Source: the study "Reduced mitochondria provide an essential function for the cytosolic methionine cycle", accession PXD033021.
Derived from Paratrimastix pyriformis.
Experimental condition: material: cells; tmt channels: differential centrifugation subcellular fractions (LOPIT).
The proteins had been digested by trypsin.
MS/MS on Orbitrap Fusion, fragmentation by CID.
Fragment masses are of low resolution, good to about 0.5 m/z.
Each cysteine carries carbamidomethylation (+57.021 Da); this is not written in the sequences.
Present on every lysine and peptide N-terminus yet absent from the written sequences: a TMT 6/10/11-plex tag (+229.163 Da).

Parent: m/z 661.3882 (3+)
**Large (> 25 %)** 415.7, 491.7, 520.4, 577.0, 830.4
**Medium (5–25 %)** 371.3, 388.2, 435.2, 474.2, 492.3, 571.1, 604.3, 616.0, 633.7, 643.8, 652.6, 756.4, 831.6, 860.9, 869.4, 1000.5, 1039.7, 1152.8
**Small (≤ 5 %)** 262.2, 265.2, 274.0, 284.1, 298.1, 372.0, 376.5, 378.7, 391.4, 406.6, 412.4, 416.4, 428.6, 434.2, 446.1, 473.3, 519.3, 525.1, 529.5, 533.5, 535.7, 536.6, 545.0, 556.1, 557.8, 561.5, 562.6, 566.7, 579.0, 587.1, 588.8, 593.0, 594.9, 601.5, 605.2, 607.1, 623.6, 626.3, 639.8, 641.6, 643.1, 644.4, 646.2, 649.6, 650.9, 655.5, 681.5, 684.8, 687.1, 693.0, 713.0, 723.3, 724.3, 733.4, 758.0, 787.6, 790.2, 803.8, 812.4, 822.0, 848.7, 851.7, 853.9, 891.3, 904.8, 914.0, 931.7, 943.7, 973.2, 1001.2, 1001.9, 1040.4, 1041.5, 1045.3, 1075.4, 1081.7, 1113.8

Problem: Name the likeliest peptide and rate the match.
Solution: DLVAQLLGIPEASLASR (0.99)

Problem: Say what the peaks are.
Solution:
* 262.2 = y2+
* 415.7 = y8++
* 435.2 = b6++
* 491.7 = y10-H2O++ or b7++
* 520.4 = b8++
* 577.0 = b9++
* 604.3 = y6+
* 605.2 = y6+ M+1
* 733.4 = y7+
* 756.4 = b5+
* 830.4 = y8+
* 860.9 = b15++
* 869.4 = b6+
* 1000.5 = y10+
* 1039.7 = b8+
* 1152.8 = b9+